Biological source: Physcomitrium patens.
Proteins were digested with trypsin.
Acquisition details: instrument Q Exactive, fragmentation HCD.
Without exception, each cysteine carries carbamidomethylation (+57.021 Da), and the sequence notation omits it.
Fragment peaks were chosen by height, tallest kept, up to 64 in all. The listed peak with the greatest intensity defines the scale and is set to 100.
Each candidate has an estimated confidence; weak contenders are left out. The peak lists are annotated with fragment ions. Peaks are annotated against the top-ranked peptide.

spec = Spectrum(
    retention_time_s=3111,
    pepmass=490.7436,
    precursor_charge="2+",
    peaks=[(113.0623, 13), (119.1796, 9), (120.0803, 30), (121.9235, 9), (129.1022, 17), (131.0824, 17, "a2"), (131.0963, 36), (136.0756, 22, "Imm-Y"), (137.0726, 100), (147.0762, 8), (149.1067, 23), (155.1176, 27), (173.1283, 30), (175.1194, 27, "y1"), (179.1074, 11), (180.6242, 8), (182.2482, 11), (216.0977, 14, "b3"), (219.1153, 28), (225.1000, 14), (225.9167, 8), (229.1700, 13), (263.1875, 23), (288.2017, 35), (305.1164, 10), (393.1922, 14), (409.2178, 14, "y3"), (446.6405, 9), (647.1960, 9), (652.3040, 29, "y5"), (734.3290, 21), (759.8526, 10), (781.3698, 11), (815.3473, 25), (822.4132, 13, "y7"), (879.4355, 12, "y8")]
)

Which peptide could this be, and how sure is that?
TGGINEYAR
Estimated confidence: 99%
Next best: -

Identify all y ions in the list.
y1, y3, y5, y7 and y8.